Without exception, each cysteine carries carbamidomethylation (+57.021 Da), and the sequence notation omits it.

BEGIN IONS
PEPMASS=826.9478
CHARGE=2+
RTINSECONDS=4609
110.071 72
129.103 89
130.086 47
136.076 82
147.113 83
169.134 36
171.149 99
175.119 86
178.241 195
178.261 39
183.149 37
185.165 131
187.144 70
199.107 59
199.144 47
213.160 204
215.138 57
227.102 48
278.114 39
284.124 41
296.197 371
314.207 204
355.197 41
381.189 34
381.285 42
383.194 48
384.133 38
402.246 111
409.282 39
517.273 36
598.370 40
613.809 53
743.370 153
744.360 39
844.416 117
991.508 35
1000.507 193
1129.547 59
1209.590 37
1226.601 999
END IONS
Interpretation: VLTIPEGVTPEDLNR (confidence 0.99)
Error: +1.8 ppm
Bonds covered: 10 of 14
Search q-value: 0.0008
Precursor neutral mass: 1651.881 Da
Order not shown by the fragments: V1-L2, G7-V8, P10-E11, L13-N14
Peak labels:
* 175.12 = y1
* 185.17 = a2
* 187.14 = internal LT-CO
* 199.11 = internal TP
* 213.16 = b2
* 215.14 = internal LT
* 227.10 = internal PE
* 284.12 = internal PEG
* 296.20 = b3-H2O
* 314.21 = b3
* 355.20 = internal GVTP
* 383.19 = internal PEGV
* 402.25 = y3
* 409.28 = b4-H2O
* 517.27 = y4
* 613.81 = y11^2
* 743.37 = y6
* 844.42 = y7
* 1000.51 = y9
* 1129.55 = y10
* 1226.60 = y11

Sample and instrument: Sample organism: Moorella thermoacetica ATCC 39073. Proteins extracted with 1% SDS and 8 M urea, sonicated, trypsin digested, C18 spin column cleanup; EASY-nano-LC 1200 coupled to Orbitrap Fusion Lumos, DDA, label-free. Sample details: strain: ATCC 39073. Proteolytic enzyme: trypsin. Mass spectrometer Orbitrap Fusion Lumos, fragmentation HCD.